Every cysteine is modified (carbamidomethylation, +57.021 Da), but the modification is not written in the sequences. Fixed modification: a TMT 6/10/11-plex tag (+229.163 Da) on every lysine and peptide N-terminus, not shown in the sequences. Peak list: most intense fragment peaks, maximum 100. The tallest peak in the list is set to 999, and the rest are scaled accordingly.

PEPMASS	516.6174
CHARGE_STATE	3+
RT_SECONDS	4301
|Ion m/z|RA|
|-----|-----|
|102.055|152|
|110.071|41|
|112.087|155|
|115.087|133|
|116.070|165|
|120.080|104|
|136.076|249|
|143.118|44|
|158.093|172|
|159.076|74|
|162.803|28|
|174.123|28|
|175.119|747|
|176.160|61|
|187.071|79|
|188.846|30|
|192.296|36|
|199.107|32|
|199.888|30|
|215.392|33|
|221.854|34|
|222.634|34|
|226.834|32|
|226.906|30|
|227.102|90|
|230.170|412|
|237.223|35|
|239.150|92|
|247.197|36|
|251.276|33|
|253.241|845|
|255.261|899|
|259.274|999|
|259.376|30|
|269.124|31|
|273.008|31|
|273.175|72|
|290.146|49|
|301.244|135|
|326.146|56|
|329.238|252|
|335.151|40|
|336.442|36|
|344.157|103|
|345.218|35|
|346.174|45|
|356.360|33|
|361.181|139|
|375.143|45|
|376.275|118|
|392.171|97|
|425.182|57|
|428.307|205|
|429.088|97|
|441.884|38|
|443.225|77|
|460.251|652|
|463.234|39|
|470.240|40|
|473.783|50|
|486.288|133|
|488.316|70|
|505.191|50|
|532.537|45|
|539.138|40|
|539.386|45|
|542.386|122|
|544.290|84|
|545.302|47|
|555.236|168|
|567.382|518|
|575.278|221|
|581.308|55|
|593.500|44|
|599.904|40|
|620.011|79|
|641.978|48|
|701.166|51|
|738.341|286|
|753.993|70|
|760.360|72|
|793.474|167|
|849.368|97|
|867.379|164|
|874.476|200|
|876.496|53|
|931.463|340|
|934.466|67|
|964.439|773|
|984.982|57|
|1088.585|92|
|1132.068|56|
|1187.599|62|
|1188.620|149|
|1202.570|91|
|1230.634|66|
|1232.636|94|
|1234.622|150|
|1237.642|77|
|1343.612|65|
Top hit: VVRPEYDVGER (confident)
Modifications: only the fixed ones
Elemental formula: C65[13C]4H111N18[15N]O21
Calculated monoisotopic mass: 1546.8306 Da
Cleavages seen: 9 of 10
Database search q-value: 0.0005
Protein: Hemicentin (MGAL_10B052986, A0A8B6GHQ6)
Protein positions: 3976-3986
Fragment ions:
ion	m/z
y8	964.44
y1	175.12
y4	460.25
b3-NH3	567.38
tag ion	230.17
y6	738.34
b1	329.24
Y immonium	136.08
y5	575.28
b2	428.31
y1-NH3	158.09
b5-NH3	793.47
y7	867.38
R-NH3 immonium	112.09
E immonium	102.06
y3	361.18
a1	301.24
y3-NH3	344.16
y7-H2O	849.37
b7	1088.59
y10-NH3	1202.57
y4-NH3	443.23
internal-PEYD	505.19

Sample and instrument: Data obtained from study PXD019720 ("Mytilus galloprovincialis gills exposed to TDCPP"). Species: Mytilus galloprovincialis. The sample: run type: fraction series; material: gills; mixed conditions: control, solvent control (acetone) and TDCPP 10 µg/L at 7 and 28 days; extract: high pH reversed-phase peptide fraction; fraction: fraction 3. The peptides result from digestion with trypsin. MS used: LTQ Orbitrap Elite.